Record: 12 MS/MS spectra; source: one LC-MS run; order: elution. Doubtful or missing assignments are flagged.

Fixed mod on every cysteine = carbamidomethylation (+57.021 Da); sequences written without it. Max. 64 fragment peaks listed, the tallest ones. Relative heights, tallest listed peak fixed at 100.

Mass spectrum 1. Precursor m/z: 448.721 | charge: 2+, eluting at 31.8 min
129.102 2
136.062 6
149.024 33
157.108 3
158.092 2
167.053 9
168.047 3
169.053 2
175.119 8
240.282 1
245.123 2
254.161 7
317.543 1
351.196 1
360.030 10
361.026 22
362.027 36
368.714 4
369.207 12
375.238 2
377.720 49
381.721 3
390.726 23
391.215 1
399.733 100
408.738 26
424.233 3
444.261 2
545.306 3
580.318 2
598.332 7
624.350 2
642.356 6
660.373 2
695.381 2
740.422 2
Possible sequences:
#1 RPTS[+79.9663]LSR (0.70)
#2 RPT[+79.9663]SLSR (0.25)
These differ only in where the modification sits.
Protein's organism: Homo sapiens
Assigned peaks, taking the likeliest candidate: 157.108: y1-H2O | 158.092: y1-NH3 | 175.119: y1 | 245.123: y2-NH3 | 254.161: b2 | 375.238: y3 | 399.733: precursor-H3PO4 2+ | 424.233: b4-H3PO4 | 444.261: y4-H3PO4 | 545.306: y5-H3PO4 | 624.350: b6-H3PO4 | 642.356: y6-H3PO4

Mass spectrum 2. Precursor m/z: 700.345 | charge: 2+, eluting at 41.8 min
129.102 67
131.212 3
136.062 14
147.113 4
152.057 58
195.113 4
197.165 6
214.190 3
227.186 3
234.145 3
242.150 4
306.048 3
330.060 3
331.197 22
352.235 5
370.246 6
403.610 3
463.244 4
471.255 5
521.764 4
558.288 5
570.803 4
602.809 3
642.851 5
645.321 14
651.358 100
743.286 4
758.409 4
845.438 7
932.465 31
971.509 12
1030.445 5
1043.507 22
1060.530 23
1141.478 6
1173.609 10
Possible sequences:
#1 KIQSSLSSAS[+79.9663]PSK (0.95)
Mods: phosphorylation on S10
Matched intensity: 71%
Protein's organism: Homo sapiens
Stretches of unproven order: K1-Q3, S4-L6, S7-S10
Assigned peaks: 129.102: y1-H2O | 147.113: y1 | 214.190: a2 | 234.145: y2 | 242.150: int IQ | 331.197: y3 | 352.235: b3-H2O | 370.246: b3 | 471.255: y5-H3PO4 | 558.288: y6-H3PO4 | 645.321: y7-H3PO4 | 651.358: precursor-H3PO4 2+ | 743.286: y7 | 758.409: y8-H3PO4 | 845.438: y9-H3PO4 | 932.465: y10-H3PO4 | 971.509: b10-H3PO4 | 1030.445: y10 | 1060.530: y11-H3PO4 | 1141.478: y11-NH3 | 1173.609: y12-H3PO4

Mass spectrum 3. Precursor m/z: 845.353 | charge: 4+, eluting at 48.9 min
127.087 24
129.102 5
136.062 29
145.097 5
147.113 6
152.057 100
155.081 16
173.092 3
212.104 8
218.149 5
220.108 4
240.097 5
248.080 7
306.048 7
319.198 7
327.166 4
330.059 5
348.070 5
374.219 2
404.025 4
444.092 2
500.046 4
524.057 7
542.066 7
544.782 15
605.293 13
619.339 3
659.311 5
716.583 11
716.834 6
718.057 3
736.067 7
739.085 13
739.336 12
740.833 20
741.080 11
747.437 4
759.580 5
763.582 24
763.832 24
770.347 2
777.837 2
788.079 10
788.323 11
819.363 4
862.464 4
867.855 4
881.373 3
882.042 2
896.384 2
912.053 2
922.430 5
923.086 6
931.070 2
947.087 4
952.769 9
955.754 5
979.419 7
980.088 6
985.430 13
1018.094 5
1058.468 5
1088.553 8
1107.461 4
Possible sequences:
#1 ATGPPSQNSNIGTGRGS[+79.9663]EGDCS[+79.9663]PEDKNSVTAK (0.45)
#2 ATGPPSQNSNIGT[+79.9663]GRGSEGDCS[+79.9663]PEDKNSVTAK (0.25)
#3 ATGPPS[+79.9663]QNSNIGTGRGSEGDCS[+79.9663]PEDKNSVTAK (0.10)
#4 ATGPPSQNS[+79.9663]NIGTGRGSEGDCS[+79.9663]PEDKNSVTAK (0.05)
These differ only in where the modification sits.
Protein's organism: Homo sapiens
Assigned peaks, taking the likeliest candidate: 129.102: y1-H2O | 145.097: a2 | 147.113: y1 | 155.081: b2-H2O | 173.092: b2 | 212.104: b3-H2O | 218.149: y2 | 319.198: y3 | 327.166: b4 | 374.219: y7 2+ | 544.782: y10 2+ | 619.339: y6 | 659.311: y12-H3PO4 2+ | 747.437: y7 | 788.079: y29 4+ | 788.323: y29 4+ M+1 | 862.464: y8 | 896.384: b18 2+ | 1088.553: y10 | 1107.461: y21-H3PO4 2+

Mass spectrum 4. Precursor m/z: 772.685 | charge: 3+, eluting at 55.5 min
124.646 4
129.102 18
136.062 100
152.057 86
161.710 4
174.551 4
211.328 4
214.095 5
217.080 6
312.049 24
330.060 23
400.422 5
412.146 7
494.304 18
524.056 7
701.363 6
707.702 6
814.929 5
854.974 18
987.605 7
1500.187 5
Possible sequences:
#1 SES[+79.9663]GS[+79.9663]PSAGGHSKPPHSPLVLK (0.35)
#2 S[+79.9663]ESGS[+79.9663]PSAGGHSKPPHSPLVLK (0.10)
These differ only in where the modification sits.
Assigned peaks, taking the likeliest candidate: 129.102: y1-H2O | 217.080: b2 | 494.304: y9 2+ | 854.974: y17 2+ | 987.605: y9

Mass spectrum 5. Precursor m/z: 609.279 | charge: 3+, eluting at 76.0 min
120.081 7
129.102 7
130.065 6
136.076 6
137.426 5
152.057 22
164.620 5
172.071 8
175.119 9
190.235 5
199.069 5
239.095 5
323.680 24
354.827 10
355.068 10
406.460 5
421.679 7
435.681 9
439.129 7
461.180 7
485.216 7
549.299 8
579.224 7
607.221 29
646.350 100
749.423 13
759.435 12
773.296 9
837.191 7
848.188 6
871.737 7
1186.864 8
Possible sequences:
#1 DRS[+79.9663]PAPS[+79.9663]PVLPSSSLR (0.99)
Mods: phosphorylation on S3 and phosphorylation on S7
Matched intensity: 60%
Protein's organism: Homo sapiens
Stretches of unproven order: D1-S3, P4-A5, P6-V9, S12-L15
Assigned peaks: 175.119: y1 | 323.680: y6 2+ | 435.681: b8-H3PO4 2+ | 439.129: b3 | 461.180: int PS[+79.9663]PV | 485.216: b9-H3PO4 2+ | 549.299: y5 | 579.224: a5 | 607.221: b5 | 646.350: y6 | 759.435: y7 | 773.296: b7-H3PO4

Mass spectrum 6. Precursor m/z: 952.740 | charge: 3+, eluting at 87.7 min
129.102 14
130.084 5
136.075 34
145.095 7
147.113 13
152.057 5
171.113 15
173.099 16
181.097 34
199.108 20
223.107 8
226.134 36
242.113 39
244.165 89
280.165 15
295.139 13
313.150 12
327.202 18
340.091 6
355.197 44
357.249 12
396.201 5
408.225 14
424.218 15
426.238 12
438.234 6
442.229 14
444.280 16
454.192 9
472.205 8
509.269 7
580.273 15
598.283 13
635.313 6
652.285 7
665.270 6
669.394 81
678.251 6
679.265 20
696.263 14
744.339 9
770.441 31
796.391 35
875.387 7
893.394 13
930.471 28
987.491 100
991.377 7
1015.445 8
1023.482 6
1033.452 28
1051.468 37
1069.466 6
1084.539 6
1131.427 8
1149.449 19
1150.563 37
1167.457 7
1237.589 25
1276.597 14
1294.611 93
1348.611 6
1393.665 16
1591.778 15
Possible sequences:
#1 TAS[+79.9663]ISSS[+79.9663]PSEGTPTVGSYGCTPQSLPK (0.50)
#2 T[+79.9663]ASISSS[+79.9663]PSEGTPTVGSYGCTPQSLPK (0.20)
#3 TAS[+79.9663]ISS[+79.9663]SPSEGTPTVGSYGCTPQSLPK (0.10)
These differ only in where the modification sits.
Assigned peaks, taking the likeliest candidate: 129.102: y1-H2O | 130.084: y1-NH3 | 136.075: Imm-Y | 145.095: a2 | 147.113: y1 | 171.113: int TP-CO | 181.097: int TP-H2O | 199.108: int TP | 242.113: b3-H3PO4 | 244.165: y2 | 295.139: int PQS-H2O | 313.150: int PQS | 340.091: b3 | 355.197: b4-H3PO4 | 357.249: y3 | 426.238: int PQSL | 442.229: b5-H3PO4 | 444.280: y4 | 472.205: int PSEGT | 669.394: y6 | 696.263: b7-H3PO4 | 770.441: y7 | 796.391: y15 2+ | 930.471: y8 | 987.491: y9 | 1023.482: y20-NH3 2+ | 1150.563: y10 | 1167.457: b12-H3PO4 | 1237.589: y11 | 1276.597: y12-H2O | 1294.611: y12 | 1393.665: y13 | 1591.778: y15

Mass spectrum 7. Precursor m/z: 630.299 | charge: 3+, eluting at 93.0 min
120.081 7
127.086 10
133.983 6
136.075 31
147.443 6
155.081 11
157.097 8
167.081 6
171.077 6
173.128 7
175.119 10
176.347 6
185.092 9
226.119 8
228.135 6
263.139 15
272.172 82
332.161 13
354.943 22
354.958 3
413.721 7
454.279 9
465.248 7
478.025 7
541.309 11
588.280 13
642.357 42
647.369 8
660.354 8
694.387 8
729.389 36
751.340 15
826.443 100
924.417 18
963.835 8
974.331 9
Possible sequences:
#1 GPASQFYITPSTSLS[+79.9663]PR (0.95)
Mods: phosphorylation on S15
Matched intensity: 75%
Protein's organism: Homo sapiens
Stretches of unproven order: G1-P2, S4-F6, I8-T9, P10-S15
Assigned peaks: 120.081: Imm-F | 127.086: a2 | 136.075: Imm-Y | 155.081: b2 | 157.097: int PS-CO | 167.081: int PS-H2O | 175.119: y1 | 185.092: int PS | 226.119: b3 | 272.172: y2 | 413.721: y8-H3PO4 2+ | 454.279: y4-H3PO4 | 541.309: y5-H3PO4 | 588.280: b6 | 642.357: y6-H3PO4 | 729.389: y7-H3PO4 | 751.340: b7 | 826.443: y8-H3PO4 | 924.417: y8

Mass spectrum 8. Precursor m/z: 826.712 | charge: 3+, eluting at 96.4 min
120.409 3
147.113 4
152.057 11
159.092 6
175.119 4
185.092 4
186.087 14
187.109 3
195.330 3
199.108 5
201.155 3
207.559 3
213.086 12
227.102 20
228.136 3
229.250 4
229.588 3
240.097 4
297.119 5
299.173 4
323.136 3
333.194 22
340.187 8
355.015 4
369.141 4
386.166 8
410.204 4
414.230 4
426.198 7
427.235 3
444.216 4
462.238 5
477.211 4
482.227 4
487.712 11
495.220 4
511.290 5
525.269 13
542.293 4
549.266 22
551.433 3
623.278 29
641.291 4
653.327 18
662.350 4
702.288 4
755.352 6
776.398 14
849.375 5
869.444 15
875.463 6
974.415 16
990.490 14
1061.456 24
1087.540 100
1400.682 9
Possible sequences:
#1 QSST[+79.9663]PSAPELGQQPDVNISEWK (0.40)
#2 QSSTPS[+79.9663]APELGQQPDVNISEWK (0.25)
#3 QSS[+79.9663]TPSAPELGQQPDVNISEWK (0.20)
#4 QS[+79.9663]STPSAPELGQQPDVNISEWK (0.10)
These differ only in where the modification sits.
Protein's organism: Homo sapiens
Assigned peaks, taking the likeliest candidate: 147.113: y1 | 159.092: Imm-W | 185.092: int PS | 186.087: int GQ | 199.108: int PE-CO | 213.086: int PD | 227.102: int PE | 228.136: int NI | 299.173: int LGQ | 333.194: y2 | 340.187: int PEL | 386.166: b4-H3PO4 | 426.198: int PDVN | 462.238: y3 | 482.227: int PSAPE | 525.269: int PELGQ | 549.266: y4 | 641.291: b7-H3PO4 | 653.327: int PELGQQ | 662.350: y5 | 776.398: y6 | 875.463: y7 | 990.490: y8 | 1087.540: y9 | 1400.682: y12

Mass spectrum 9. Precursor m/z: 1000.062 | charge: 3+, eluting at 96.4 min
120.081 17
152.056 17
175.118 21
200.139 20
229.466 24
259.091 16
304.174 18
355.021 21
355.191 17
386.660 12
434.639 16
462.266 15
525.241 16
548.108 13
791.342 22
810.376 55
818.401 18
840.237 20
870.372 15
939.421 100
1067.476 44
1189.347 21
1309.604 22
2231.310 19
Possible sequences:
#1 RFS[+79.9663]S[+79.9663]SDFSDLSNGEELQETCSSSLR (0.40)
#2 RFS[+79.9663]SS[+79.9663]DFSDLSNGEELQETCSSSLR (0.20)
#3 RFSS[+79.9663]S[+79.9663]DFSDLSNGEELQETCSSSLR (0.20)
These differ only in where the modification sits.
Assigned peaks, taking the likeliest candidate: 120.081: Imm-F | 175.118: y1 | 259.091: int EE | 304.174: b2 | 462.266: y4 | 525.241: y9-H2O 2+ | 810.376: y7 | 840.237: b6 | 939.421: y8 | 1067.476: y9 | 1189.347: b9 | 1309.604: y11

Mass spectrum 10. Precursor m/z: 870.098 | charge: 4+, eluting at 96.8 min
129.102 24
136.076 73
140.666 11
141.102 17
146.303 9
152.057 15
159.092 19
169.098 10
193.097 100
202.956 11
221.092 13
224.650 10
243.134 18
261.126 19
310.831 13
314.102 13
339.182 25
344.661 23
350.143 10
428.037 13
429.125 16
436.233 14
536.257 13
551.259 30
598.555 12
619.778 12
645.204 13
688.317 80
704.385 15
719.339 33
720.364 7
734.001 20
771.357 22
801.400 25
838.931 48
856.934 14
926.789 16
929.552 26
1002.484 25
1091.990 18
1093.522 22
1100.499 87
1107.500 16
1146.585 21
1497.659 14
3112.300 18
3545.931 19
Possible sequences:
#1 GYDS[+79.9663]EDDTWEPEQHLVNCEEYIHDFNR (0.55)
#2 GYDSEDDT[+79.9663]WEPEQHLVNCEEYIHDFNR (0.30)
These differ only in where the modification sits.
Protein's organism: Homo sapiens
Assigned peaks, taking the likeliest candidate: 136.076: Imm-Y | 159.092: Imm-W | 193.097: a2 | 221.092: b2 | 344.661: y5 2+ | 436.233: y3 | 551.259: y4 | 688.317: y5 | 734.001: y17 3+ | 801.400: y6 | 1091.990: y17-NH3 2+ | 1100.499: y17 2+

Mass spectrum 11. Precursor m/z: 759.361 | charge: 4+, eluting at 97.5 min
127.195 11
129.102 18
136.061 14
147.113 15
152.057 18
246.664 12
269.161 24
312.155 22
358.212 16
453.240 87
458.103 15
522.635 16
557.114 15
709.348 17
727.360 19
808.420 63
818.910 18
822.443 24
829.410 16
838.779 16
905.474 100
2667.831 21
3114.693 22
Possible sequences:
#1 [+42.0106]-STVHEILCKLS[+79.9663]LEGDHSTPPSAYGSVK (0.25)
#2 [+42.0106]-STVHEILCKLSLEGDHST[+79.9663]PPSAYGSVK (0.20)
#3 [+42.0106]-STVHEILCKLSLEGDHS[+79.9663]TPPSAYGSVK (0.10)
These differ only in where the modification sits.
Assigned peaks, taking the likeliest candidate: 129.102: y1-H2O | 147.113: y1 | 312.155: b3-H2O | 453.240: y9 2+ | 709.348: b6 | 808.420: y8 | 822.443: b7 | 905.474: y9

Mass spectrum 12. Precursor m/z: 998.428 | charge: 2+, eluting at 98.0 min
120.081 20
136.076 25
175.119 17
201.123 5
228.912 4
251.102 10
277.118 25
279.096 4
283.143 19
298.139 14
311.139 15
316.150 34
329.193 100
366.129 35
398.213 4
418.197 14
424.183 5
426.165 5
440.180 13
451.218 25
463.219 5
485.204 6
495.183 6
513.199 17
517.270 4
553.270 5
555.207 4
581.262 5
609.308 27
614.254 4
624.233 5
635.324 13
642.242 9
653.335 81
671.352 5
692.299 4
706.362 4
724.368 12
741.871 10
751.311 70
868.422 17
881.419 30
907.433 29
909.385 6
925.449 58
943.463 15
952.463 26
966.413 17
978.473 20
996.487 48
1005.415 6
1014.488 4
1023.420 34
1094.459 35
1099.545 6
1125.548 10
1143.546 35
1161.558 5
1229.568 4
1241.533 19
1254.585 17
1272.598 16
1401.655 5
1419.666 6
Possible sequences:
#1 ISDYFEFAGGSAPGTS[+79.9663]PGR (0.95)
Mods: phosphorylation on S16
Matched intensity: 72%
Protein's organism: Homo sapiens
Stretches of unproven order: I1-S2, Y4-E6, S11-A12, P13-S16, P17-G18
Assigned peaks: 120.081: Imm-F | 136.076: Imm-Y | 175.119: y1 | 201.123: b2 | 251.102: int DY-CO | 277.118: int FE | 279.096: int DY | 283.143: int YF-CO | 298.139: b3-H2O | 311.139: int YF | 316.150: b3 | 329.193: y3 | 366.129: int SDY | 398.213: y4-H3PO4 | 424.183: int FEF | 426.165: int DYF | 440.180: int YFE | 513.199: int SDYF | 555.207: int DYFE | 653.335: y7-H3PO4 | 724.368: y8-H3PO4 | 751.311: y7 | 868.422: y10-H3PO4 | 909.385: y9 | 925.449: y11-H3PO4 | 966.413: y10 | 996.487: y12-H3PO4 | 1005.415: y11-H2O | 1023.420: y11 | 1094.459: y12 | 1143.546: y13-H3PO4 | 1241.533: y13 | 1272.598: y14-H3PO4 | 1419.666: y15-H3PO4

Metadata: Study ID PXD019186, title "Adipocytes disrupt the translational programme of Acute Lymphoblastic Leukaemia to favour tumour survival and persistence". Sample organism: Homo sapiens. The sample: strain: Nalm-6; material: leukaemia cells isolated from co-culture; health: acute lymphoblastic leukaemia; medium: RPMI 1640 with 10% FBS; extract: phosphopeptides (TiO2 enrichment). The protein sample was treated with trypsin for digestion. Instrument = Q Exactive.